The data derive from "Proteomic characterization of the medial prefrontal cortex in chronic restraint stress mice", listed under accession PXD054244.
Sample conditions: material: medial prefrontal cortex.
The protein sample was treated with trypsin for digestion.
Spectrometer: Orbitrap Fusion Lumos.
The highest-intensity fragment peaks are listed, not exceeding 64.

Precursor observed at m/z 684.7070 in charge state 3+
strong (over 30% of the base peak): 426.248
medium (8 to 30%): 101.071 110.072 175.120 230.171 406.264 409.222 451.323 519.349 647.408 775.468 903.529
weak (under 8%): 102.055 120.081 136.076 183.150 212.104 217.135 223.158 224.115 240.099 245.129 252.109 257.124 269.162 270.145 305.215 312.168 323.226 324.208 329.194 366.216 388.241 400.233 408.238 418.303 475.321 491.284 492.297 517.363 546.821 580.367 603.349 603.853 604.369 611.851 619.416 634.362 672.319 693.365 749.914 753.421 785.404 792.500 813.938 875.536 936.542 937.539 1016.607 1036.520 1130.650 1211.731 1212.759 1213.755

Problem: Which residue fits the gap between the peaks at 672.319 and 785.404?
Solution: Gap of 113.085 observed, consistent with residue mass 113.084 for leucine or isoleucine (L/I).

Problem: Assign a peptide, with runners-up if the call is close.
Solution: [TMTpro]-TLQQQINHIMDPPGR - very high

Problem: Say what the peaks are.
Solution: {"101.071": "immonium Q", "110.072": "immonium H", "175.120": "y1", "224.115": "int(NH-CO)", "252.109": "int(NH)", "257.124": "int(QQ)", "305.215": "whole tag", "312.168": "y3-NH3", "329.194": "y3", "406.264": "b1", "408.238": "y4-H2O", "409.222": "y4-NH3", "426.248": "y4", "519.349": "b2", "619.416": "a3", "634.362": "b8^2+", "647.408": "b3", "672.319": "y6", "775.468": "b4", "785.404": "y7", "813.938": "b11^2+", "875.536": "a5", "903.529": "b5", "1016.607": "b6", "1130.650": "b7"}

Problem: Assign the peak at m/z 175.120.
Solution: The ion y1 accounts for m/z 175.120: the last residue (R), charge 1+.

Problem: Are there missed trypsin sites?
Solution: None were missed.

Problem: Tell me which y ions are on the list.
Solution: y1, y3, y4, y6 and y7.